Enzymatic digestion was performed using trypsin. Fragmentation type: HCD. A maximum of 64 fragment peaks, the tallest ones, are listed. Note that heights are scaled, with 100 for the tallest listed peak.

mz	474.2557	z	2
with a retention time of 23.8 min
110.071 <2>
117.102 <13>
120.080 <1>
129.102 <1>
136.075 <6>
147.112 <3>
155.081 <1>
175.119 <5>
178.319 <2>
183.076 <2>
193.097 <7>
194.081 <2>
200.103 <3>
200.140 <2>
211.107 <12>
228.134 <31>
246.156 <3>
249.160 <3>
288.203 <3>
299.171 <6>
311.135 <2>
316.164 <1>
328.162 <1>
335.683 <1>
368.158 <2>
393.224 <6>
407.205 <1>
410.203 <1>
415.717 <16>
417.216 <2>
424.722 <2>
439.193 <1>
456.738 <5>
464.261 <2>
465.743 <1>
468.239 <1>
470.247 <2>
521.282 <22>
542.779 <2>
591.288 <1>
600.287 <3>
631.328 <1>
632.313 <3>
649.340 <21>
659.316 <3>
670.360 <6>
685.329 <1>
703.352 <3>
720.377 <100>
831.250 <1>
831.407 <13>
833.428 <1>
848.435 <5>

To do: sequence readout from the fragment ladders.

Precursor at m/z 474.2557 and 2+, hence neutral mass 946.497 Da.

In the y series, reading runs from the C-terminus and begins at water plus a proton (19.018):
y1 175.119: +156.101 = R
y2 246.156: +71.037 = A
y3 393.224: +147.068 = F
y4 464.261: +71.037 = A
y5 521.282: +57.021 = G
y6 649.340: +128.058 = Q
y7 720.377: +71.037 = A
y8 848.435: +128.058 = Q
Delta (MH+ - last y): 99.07 = V

b ions read from the N-terminal end; the starting point is a proton (1.007):
b2 228.134: +227.127 = possibly A + R, or L/I + N, or Q + V
b3 299.171: +71.037 = A

Record: peptide VQAQGAFAR, matched; mass 946.498 Da, calculated.

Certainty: 99%
Labelled peaks:
m/z 175.119: y1
m/z 246.156: y2
m/z 393.224: y3
m/z 464.261: y4
m/z 521.282: y5
m/z 649.340: y6
m/z 720.377: y7
m/z 848.435: y8
m/z 424.722: y8++
m/z 228.134: b2
m/z 299.171: b3
m/z 632.313: y6-NH3
m/z 703.352: y7-NH3
m/z 831.407: y8-NH3
m/z 211.107: b2-NH3
m/z 410.203: b4-NH3
m/z 685.329: b7-NH3
m/z 200.140: a2
m/z 465.743: parent-NH3++
m/z 200.103: QA internal
m/z 328.162: QAQ internal
m/z 120.080: immonium F